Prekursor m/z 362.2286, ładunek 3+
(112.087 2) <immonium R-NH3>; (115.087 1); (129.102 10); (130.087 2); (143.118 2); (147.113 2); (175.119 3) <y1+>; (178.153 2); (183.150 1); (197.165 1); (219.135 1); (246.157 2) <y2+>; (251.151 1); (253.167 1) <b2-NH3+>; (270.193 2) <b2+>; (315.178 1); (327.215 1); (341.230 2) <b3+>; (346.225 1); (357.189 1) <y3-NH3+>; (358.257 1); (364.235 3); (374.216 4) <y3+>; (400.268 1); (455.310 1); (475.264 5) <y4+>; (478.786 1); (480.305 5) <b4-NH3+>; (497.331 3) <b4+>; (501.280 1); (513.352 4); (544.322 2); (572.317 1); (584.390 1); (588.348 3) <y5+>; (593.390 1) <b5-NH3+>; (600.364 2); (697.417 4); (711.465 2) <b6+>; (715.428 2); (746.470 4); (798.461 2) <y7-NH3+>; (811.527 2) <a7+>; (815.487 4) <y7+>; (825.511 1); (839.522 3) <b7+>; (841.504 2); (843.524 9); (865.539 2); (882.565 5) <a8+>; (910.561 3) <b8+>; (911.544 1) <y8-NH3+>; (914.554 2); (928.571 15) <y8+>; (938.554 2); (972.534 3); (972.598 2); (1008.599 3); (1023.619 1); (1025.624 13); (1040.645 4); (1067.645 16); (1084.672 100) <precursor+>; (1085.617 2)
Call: RLARLTQAR - 99%
Molecular formula: C45H85N19O12
Intensity explained: 59%
Protein match: Interferon-induced GTP-binding protein Mx1 (MX1, P20591)
Position in protein: 646-654
Taxon: Homo sapiens
Order not shown by the fragments: none

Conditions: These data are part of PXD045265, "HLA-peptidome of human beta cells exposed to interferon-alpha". The specimen is from Homo sapiens. HLA-I immunoprecipitation with W6/32 antibody, peptides eluted in 10% acetic acid, fractionated by RP-HPLC (odd/even pools), analysed on Ultimate 3000 RSLCnano with Fusion Lumos, C18 column, DDA, label-free. The sample: strain: ECN90 beta-cell line; material: pancreatic beta cells; treatment: interferon-alpha; fraction: even HPLC fractions pool. No protease was added before measurement.